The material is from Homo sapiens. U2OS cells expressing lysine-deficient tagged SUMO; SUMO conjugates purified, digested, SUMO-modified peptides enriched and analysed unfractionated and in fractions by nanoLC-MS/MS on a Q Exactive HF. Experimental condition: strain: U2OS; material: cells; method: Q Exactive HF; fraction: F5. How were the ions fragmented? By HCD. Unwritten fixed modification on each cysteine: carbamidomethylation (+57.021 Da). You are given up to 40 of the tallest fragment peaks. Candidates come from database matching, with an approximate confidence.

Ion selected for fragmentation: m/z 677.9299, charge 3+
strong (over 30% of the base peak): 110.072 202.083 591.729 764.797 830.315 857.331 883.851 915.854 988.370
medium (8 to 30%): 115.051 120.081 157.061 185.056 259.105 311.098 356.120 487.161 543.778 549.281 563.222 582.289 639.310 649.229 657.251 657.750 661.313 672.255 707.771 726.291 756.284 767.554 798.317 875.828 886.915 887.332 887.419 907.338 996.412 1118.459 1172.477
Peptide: SNGNMNTMGHMMEM[+15.9949]MGSR, probability 55%; or SNGNMNTMGHMMEMM[+15.9949]GSR, probability 45%
Protein: Cyclic AMP-responsive element-binding protein 5 (CREB5, Q02930)
Protein's organism: Homo sapiens
Measured neutral mass: 2030.768 Da
Fragment assignments, taking the likeliest candidate: immonium H 110.072 | b2-NH3 185.056 | b2 202.083 | b3 259.105 | b4-NH3 356.120 | b5-NH3 487.161 | y9^2+ 563.222 | y10^2+ 591.729 | y11^2+ 657.251 | y11^2+ 13C 657.750 | precursor-NH3^3+ 672.255 | y12^2+ 707.771 | y6 726.291 | y13-NH3^2+ 756.284 | y13^2+ 764.797 | y14-CH4SO^2+ 798.317 | y14^2+ 830.315 | y7 857.331 | y16-CH4SO^2+ 883.851 | y15^2+ 887.332 | b9 907.338 | y16^2+ 915.854 | y8 988.370 | y10-CH4SO 1118.459